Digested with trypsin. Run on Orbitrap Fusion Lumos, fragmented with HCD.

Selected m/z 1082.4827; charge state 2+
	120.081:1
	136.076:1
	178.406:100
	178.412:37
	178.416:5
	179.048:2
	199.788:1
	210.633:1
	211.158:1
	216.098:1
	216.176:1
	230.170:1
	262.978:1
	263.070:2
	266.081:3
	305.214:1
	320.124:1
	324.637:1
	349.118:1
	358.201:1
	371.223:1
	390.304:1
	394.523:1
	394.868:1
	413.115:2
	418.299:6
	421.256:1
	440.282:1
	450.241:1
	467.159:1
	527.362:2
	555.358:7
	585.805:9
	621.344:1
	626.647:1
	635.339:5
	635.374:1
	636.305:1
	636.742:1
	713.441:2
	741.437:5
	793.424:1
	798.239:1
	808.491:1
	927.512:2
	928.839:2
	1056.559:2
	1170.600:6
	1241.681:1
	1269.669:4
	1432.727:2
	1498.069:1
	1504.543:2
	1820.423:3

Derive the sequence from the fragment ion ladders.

Precursor m/z 1082.4827 at 2+ works out to 2162.951 Da neutral mass.

y series read C-terminus first; origin at water plus a proton (19.018):
y1 179.048: +160.030 = C(+57.02)
y2 266.081: +87.033 = S
y3 413.115: +147.034 = M(+15.99)
Final y -> MH+: 1750.84 = an unassigned stretch

The b series is read from the N-terminus and starts from a proton (1.007):
b1 418.299: +417.292 = L/I with the terminal +304.21
b2 555.358: +137.059 = H
b3 741.437: +186.079 = W
b4 927.512: +186.075 = W
b5 1056.559: +129.047 = E
b6 1170.600: +114.041 = N
b7 1269.669: +99.069 = V
b8 1432.727: +163.058 = Y

Given the precursor mass, the b ion at 1432.727 and the y ion at 413.115 break bonds that are 319.12 apart: an unassigned stretch

The steps fix [TMTpro]-LHWWENVY{319.12}M[Oxidation]SC[Carbamidomethyl], where a mass stands for residues that they leave open. Each L may be isoleucine.

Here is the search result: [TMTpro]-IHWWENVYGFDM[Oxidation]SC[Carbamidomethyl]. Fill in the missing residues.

319.12 Da is GFD, whose residues add up to 319.117.
Total: 2162.951 Da calculated, 2162.951 Da from the precursor.

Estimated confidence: 0.99
Explained peaks:
- 179.048: y(1) +C[Carbamidomethyl]
- 266.081: y(2) +S
- 413.115: y(3) +M[Oxidation]
- 418.299: b(1) +[TMTpro]-I
- 555.358: b(2) +H
- 741.437: b(3) +W
- 927.512: b(4) +W
- 1056.559: b(5) +E
- 1170.600: b(6) +N
- 1269.669: b(7) +V
- 635.339: b(7)++
- 1432.727: b(8) +Y
- 349.118: y(3)-CH4SO
- 390.304: a(1)
- 527.362: a(2)
- 713.441: a(3)
- 1241.681: a(7)
- 320.124: internal-GFD
- 467.159: internal-GFDM[Oxidation]
- 120.081: imm(F)
- 136.076: imm(Y)
- 305.214: tag ion